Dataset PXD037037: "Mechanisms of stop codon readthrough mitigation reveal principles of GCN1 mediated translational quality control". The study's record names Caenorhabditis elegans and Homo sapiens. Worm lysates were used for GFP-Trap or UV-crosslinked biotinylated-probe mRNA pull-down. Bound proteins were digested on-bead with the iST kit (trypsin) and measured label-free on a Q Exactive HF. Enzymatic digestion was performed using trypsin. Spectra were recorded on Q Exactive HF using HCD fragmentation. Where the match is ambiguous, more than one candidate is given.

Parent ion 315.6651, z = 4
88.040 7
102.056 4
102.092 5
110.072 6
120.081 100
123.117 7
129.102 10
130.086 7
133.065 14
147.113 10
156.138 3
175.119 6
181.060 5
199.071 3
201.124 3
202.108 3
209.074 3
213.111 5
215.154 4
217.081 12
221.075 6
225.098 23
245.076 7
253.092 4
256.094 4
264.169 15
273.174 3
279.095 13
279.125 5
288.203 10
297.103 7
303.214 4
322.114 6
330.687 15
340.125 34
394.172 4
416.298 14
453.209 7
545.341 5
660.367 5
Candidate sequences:
1. SHDLFDELRK [0.99]
Mods: none; Molecular formula: C55H86N16O18; Calculated monoisotopic mass: 1258.6306 Da; Precursor error: +0.5 ppm; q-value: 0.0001; From protein: Nematode cuticle collagen N-terminal domain-containing protein (col-42, Q8I4C0); Position in protein: 64-73; Taxon: Caenorhabditis elegans; Stretches of unproven order: S1-H2
Assigned peaks: 147.113 is y1; 303.214 is y2; 416.298 is y3; 545.341 is y4; 273.174 is y4^2+; 660.367 is y5; 330.687 is y5^2+; 225.098 is b2; 340.125 is b3; 453.209 is b4; 129.102 is y1-18; 130.086 is y1-17; 264.169 is y4-18^2+; 322.114 is b3-18; 217.081 is int DE-28; 245.076 is int DE; 253.092 is int HD; 88.040 is immonium D; 102.056 is immonium E; 110.072 is immonium H; 120.081 is immonium F